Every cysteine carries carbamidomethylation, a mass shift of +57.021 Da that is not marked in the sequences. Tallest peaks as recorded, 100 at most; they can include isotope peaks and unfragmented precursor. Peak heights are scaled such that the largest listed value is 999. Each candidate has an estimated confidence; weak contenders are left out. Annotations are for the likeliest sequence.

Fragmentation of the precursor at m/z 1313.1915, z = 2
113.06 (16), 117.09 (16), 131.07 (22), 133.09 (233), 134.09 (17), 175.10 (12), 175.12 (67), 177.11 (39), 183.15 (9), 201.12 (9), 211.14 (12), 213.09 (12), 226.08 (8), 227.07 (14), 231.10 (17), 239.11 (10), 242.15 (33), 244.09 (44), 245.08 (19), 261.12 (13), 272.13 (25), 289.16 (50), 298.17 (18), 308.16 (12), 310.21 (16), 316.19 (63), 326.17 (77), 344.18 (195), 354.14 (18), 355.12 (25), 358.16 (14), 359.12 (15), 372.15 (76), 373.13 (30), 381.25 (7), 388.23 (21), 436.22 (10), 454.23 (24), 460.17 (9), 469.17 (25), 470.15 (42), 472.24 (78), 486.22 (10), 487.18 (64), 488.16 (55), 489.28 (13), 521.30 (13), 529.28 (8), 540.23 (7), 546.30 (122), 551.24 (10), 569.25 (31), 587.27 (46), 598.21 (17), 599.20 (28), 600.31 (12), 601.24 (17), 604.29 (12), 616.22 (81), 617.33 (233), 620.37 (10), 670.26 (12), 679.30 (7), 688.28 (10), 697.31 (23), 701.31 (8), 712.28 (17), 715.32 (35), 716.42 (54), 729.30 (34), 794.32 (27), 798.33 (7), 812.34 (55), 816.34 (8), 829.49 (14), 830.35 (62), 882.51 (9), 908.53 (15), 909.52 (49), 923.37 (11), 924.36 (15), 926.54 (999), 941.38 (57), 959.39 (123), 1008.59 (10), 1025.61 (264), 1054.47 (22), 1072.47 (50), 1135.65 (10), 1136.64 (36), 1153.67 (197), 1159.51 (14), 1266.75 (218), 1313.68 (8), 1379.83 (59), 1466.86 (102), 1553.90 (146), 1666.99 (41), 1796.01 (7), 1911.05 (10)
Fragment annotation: 175.12 y1 +R, 289.16 y2 +N, 388.23 y3 +V, 489.28 y4 +T, 546.30 y5 +G, 617.33 y6 +A, 829.49 y8 +LV, 926.54 y9 +P, 1025.61 y10 +V, 1153.67 y11 +Q, 1266.75 y12 +L, 1379.83 y13 +L, 1466.86 y14 +S, 1553.90 y15 +S, 1666.99 y16 +L, 1796.01 y17 +E, 1911.05 y18 +D, 231.10 b2 +[+27.9949]-TT, 344.18 b3 +I, 472.24 b4 +Q, 587.27 b5 +D, 715.32 b6 +Q, 830.35 b7 +D, 959.39 b8 +E, 1072.47 b9 +L, 1159.51 b10 +S, 272.13 y2-NH3, 600.31 y6-NH3, 908.53 y9-H2O, 909.52 y9-NH3, 1008.59 y10-NH3, 1135.65 y11-H2O, 1136.64 y11-NH3, 213.09 b2-H2O, 326.17 b3-H2O, 454.23 b4-H2O, 569.25 b5-H2O, 697.31 b6-H2O, 812.34 b7-H2O, 941.38 b8-H2O, 1054.47 b9-H2O, 316.19 a3, 183.15 internal-PL-CO, 201.12 internal-LS, 211.14 internal-PL, 227.07 internal-DE-H2O, 242.15 internal-IQ, 244.09 internal-QD, 245.08 internal-DE, 310.21 internal-VPL, 355.12 internal-QDE-H2O, 358.16 internal-DEL, 359.12 internal-DQD, 372.15 internal-QDQ, 373.13 internal-QDE, 381.25 internal-PLVA, 486.22 internal-QDEL, 487.18 internal-QDQD, 488.16 internal-DQDE
Peptide: [+27.9949]-TTIQDQDELSSLLQVPLVAGTVNR (confidence 0.90)
Mods: formylation on the N-terminus; Elemental formula: C112H189N31O41; Monoisotopic mass: 2624.3657 Da; Mass error: +1.0 ppm; Intensity explained: 81%; Bonds covered: 21 of 23; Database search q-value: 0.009; Order not shown by the fragments: T1-T2, L17-V18

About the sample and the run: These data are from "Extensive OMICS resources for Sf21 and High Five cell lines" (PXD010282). The study covers Spodoptera frugiperda and Trichoplusia ni. Sample conditions: strain: Sf21; material: cells; extract: tryptic peptides, high pH reversed-phase prefractionated; method: MaxQuant Andromeda peak list, HCD FTMS. The digestion used trypsin. These are deconvoluted peaks, so an ion of higher charge, the precursor included, can appear at its 1+ m/z.